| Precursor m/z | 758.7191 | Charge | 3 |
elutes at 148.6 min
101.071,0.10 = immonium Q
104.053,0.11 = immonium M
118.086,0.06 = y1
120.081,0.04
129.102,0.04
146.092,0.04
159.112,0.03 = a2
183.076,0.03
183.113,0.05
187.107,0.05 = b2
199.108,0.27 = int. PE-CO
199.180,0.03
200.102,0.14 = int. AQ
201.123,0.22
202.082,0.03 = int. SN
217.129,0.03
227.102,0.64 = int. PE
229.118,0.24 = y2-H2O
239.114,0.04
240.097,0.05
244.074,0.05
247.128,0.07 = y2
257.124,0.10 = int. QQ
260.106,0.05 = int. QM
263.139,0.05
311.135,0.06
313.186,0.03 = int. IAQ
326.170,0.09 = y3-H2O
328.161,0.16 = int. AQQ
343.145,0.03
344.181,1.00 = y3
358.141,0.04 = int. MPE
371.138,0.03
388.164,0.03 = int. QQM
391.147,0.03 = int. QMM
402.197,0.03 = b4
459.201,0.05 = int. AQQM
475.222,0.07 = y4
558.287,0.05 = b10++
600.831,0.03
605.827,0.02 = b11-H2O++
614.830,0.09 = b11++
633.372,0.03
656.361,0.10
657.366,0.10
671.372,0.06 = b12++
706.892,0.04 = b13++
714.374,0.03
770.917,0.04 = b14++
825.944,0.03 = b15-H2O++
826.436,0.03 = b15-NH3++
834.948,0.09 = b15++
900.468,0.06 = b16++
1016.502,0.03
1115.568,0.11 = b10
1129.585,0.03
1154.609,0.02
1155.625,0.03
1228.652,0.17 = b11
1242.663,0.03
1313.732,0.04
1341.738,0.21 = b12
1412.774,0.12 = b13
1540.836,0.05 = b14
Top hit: VSNTLESRLDLIAQQMMPEV 99%
Molecular formula: C96H164N26O33S2; Calculated monoisotopic mass: 2273.1396 Da; Intensity explained: 79%; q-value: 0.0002; Protein match: V-type proton ATPase subunit E 1 (ATP6V1E1, P36543); Location: 192-211; Protein's organism: Homo sapiens; Measured neutral mass: 2273.135 Da; Cleavage: one end was not made by the enzyme

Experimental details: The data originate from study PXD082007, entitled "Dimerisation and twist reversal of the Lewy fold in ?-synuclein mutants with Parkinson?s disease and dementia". Sample organism: Homo sapiens. Proteins were proteolysed with trypsin. Fragmentation technique: HCD.